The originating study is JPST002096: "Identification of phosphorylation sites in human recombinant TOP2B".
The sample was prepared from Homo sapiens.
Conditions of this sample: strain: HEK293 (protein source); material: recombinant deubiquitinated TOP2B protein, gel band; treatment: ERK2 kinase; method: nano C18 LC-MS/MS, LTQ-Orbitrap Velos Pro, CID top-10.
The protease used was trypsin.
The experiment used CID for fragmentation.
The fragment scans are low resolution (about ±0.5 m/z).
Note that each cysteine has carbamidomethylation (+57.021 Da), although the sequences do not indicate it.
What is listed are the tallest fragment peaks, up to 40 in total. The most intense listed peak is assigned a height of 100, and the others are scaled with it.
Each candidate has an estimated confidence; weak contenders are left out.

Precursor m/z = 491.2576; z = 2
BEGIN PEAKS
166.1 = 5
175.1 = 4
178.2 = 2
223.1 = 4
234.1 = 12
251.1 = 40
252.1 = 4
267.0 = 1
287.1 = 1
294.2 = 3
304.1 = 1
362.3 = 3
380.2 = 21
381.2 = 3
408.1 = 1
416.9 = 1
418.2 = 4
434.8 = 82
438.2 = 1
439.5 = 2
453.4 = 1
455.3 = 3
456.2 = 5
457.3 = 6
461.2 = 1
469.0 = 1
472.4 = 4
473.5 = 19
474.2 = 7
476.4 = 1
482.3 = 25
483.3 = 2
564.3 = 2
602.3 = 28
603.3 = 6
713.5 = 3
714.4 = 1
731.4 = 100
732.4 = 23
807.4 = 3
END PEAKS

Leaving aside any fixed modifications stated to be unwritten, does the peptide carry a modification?
None.

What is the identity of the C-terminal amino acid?
Arginine, R.

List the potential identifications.
IHELANER
P(correct): 99%
Not ruled out: none

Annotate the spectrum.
{"y1": 175.1, "y2": 304.1, "y3": 418.2, "y5": 602.3, "y6": 731.4, "y7^2": 434.8, "b2": 251.1, "b3": 380.2, "b5": 564.3, "b7": 807.4, "y6-18": 713.5, "b2-17": 234.1, "b3-18": 362.3, "a2": 223.1, "precursor-18^2": 482.3, "b3+i": 381.2, "y5+i": 603.3, "y6+i": 732.4}

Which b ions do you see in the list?
b2, b3, b5 and b7.

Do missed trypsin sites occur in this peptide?
No.

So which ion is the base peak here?
At m/z 731.4: y6, corresponding to the last 6 residues (ELANER), charge 1+.